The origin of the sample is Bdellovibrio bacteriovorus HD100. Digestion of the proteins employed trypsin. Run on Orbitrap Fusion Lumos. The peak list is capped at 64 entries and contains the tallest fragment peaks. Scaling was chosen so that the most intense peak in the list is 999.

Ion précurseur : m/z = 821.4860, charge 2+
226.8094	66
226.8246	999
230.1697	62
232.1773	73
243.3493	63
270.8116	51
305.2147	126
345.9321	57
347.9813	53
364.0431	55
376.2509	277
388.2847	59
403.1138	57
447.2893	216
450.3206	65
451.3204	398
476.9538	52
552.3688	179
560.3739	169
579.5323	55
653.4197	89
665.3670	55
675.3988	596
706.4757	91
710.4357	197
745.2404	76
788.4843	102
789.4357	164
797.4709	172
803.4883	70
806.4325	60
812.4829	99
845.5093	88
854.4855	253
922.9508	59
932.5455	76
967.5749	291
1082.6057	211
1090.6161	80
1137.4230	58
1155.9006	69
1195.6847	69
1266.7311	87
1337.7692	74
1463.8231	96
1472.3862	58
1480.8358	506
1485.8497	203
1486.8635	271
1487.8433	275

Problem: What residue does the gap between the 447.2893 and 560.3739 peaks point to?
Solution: The two peaks differ by 113.0846; this matches leucine or isoleucine (L/I), residue mass 113.0841.

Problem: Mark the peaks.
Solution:
y1 451.3204
y2 552.3688
y3 653.4197
y4 710.4357
y5 797.4709
y6 854.4855
y7 967.5749
y8 1082.6057
y9 1195.6847
y10 1266.7311
b1 376.2509
b2 447.2893
b3 560.3739
b4 675.3988
b5 788.4843
b6 845.5093
b7 932.5455
b9 1090.6161
p-H2O++ 812.4829
intact tag 305.2147

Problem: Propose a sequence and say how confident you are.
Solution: [TMTpro]-AALDLGSGTTK[TMTpro]
Reliability: 99%
Lower-ranked matches: none in contention

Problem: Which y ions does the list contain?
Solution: y1, y2, y3, y4, y5, y6, y7, y8, y9 and y10.

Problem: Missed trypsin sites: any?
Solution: None were missed.

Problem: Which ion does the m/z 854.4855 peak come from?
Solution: The ion y6 gives the peak at m/z 854.4855; it corresponds to the last 6 residues (GSGTTK), charge 1+.